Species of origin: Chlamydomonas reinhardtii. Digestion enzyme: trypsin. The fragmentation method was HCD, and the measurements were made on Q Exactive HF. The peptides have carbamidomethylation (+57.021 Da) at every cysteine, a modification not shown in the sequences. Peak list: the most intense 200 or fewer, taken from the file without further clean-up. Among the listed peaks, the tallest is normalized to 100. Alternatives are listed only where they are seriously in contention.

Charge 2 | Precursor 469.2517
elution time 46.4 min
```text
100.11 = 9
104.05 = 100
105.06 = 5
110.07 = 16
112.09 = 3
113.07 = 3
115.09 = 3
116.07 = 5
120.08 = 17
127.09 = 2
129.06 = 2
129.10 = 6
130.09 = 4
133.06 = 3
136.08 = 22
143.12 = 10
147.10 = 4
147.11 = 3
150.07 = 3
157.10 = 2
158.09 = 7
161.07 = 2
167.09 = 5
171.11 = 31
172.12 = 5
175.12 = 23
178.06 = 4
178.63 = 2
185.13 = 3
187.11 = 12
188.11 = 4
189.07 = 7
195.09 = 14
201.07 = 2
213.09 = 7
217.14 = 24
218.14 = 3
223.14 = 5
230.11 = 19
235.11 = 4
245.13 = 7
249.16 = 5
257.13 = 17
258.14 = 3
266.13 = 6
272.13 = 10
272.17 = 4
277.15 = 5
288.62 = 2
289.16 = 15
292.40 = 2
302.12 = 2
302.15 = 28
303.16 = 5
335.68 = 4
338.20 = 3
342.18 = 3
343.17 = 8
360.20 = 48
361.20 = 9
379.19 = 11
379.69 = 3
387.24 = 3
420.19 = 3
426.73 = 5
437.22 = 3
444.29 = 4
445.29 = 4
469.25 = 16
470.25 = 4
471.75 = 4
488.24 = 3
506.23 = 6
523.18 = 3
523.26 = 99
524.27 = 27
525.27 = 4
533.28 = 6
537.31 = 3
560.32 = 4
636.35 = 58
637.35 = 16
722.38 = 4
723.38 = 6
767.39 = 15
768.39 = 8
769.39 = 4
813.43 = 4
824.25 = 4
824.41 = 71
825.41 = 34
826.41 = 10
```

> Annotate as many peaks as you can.
175.12: y1+ +R
289.16: y3+ +GG
360.20: y4+ +A
523.26: y5+ +Y
636.35: y6+ +L
767.39: y7+ +M
824.41: y8+ +G
171.11: b2+ +IG
302.15: b3+ +M
158.09: y1-NH3+
272.13: y3-NH3+
343.17: y4-NH3+
506.23: y5-NH3+
143.12: a2+
469.25: parent++
161.07: int. GM-CO
189.07: int. GM
217.14: int. ML-CO
235.11: int. YA
245.13: int. ML
249.16: int. LY-CO
277.15: int. LY
104.05: imm. M
112.09: imm. R-NH3
136.08: imm. Y
105.06: imm. M M+1
172.12: b2+ M+1
218.14: int. ML-CO M+1
303.16: b3+ M+1
361.20: y4+ M+1
524.27: y5+ M+1
525.27: y5+ M+2
637.35: y6+ M+1
825.41: y8+ M+1
826.41: y8+ M+2

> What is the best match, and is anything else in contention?
IGMLYAGGR (99%)

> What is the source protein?
Tetratricopeptide repeat protein 29 (p44, A9ZPM1), residues 268 to 276.

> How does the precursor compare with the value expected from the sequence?
Theory gives m/z 469.2498; the error is then +4.0 ppm.